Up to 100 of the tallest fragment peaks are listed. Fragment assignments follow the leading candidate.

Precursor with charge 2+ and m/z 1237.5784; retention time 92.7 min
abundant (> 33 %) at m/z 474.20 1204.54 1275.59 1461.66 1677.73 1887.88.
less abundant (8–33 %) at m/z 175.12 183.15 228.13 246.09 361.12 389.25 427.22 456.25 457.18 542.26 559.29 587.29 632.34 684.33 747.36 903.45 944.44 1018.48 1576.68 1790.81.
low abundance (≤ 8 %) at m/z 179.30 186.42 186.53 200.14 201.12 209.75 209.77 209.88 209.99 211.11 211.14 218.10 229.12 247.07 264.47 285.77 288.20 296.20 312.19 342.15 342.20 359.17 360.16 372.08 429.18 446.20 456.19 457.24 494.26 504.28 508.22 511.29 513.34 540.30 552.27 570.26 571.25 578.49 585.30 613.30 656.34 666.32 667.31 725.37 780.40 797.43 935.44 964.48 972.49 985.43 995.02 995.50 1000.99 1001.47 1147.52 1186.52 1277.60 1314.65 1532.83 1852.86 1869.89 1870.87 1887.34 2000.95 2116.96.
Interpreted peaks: 175.12 [y1] | 288.20 [y2] | 389.25 [y3] | 504.28 [y4] | 632.34 [y5] | 747.36 [y6] | 903.45 [y8] | 1018.48 [y9] | 1147.52 [y10] | 1204.54 [y11] | 1275.59 [y12] | 1461.66 [y13] | 1576.68 [y14] | 1677.73 [y15] | 1790.81 [y16] | 1887.88 [y17] | 944.44 [y17^2] | 2000.95 [y18] | 1000.99 [y18^2] | 228.13 [b2] | 359.17 [b3] | 474.20 [b4] | 587.29 [b5] | 684.33 [b6] | 797.43 [b7] | 935.44 [y17-H2O^2] | 211.11 [b2-NH3] | 342.15 [b3-NH3] | 456.19 [b4-H2O] | 457.18 [b4-NH3] | 570.26 [b5-NH3] | 666.32 [b6-H2O] | 667.31 [b6-NH3] | 780.40 [b7-NH3] | 200.14 [a2] | 446.20 [a4] | 559.29 [a5] | 656.34 [a6] | 183.15 [internal LP-CO] | 201.12 [internal DL-CO] | 211.14 [internal LP] | 218.10 [internal NM-CO] | 229.12 [internal DL] | 246.09 [internal NM] | 247.07 [internal MD] | 312.19 [internal PIT] | 360.16 [internal MDL] | 361.12 [internal NMD] | 427.22 [internal PITD] | 613.30 [internal PITDW]
Ranked matches:
1) LNMDLPITDWAGEDGVDQDTIR: 99%
Mods: none
Share of listed intensity explained: 87%
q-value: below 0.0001
Source protein: Protein translocase subunit SecA (secA, A1B592)
Location: 709-730
Species: Paracoccus denitrificans

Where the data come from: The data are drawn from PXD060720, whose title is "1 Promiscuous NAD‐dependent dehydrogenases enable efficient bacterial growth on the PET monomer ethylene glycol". Sample organism: Paracoccus denitrificans SD1. The sample: material: cells. Digestion of the proteins employed trypsin. MS2 spectra: HCD, acquired on Orbitrap Exploris 480.